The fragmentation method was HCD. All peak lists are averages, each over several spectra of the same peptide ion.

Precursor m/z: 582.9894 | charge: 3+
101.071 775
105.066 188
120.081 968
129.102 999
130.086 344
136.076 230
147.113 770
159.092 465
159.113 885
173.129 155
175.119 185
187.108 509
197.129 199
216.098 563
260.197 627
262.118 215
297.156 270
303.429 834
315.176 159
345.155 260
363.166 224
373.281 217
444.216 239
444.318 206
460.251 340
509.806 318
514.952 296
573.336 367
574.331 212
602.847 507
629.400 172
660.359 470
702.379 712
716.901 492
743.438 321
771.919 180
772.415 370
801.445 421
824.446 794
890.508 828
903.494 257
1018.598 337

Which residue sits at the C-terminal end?
That is lysine (K).

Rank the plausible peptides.
VSQLDWKFNNAAIIK
ID confidence: very strong

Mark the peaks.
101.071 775 immonium Q
105.066 188 ?
120.081 968 immonium F
129.102 999 y1-18
130.086 344 y1-17
136.076 230 ?
147.113 770 y1
159.092 465 immonium W
159.113 885 a2
173.129 155 ?
175.119 185 ?
187.108 509 b2
197.129 199 ?
216.098 563 internal SQ
260.197 627 y2
262.118 215 internal FN
297.156 270 b3-18
303.429 834 ?
315.176 159 ?
345.155 260 ?
363.166 224 ?
373.281 217 y3
444.216 239 ?
444.318 206 y4
460.251 340 ?
509.806 318 y9^2
514.952 296 ?
573.336 367 ?
574.331 212 ?
602.847 507 y10^2
629.400 172 y6
660.359 470 y11^2
702.379 712 ?
716.901 492 y12^2
743.438 321 y7
771.919 180 y13-18^2
772.415 370 y13-17^2
801.445 421 ?
824.446 794 y14^2
890.508 828 y8
903.494 257 ?
1018.598 337 y9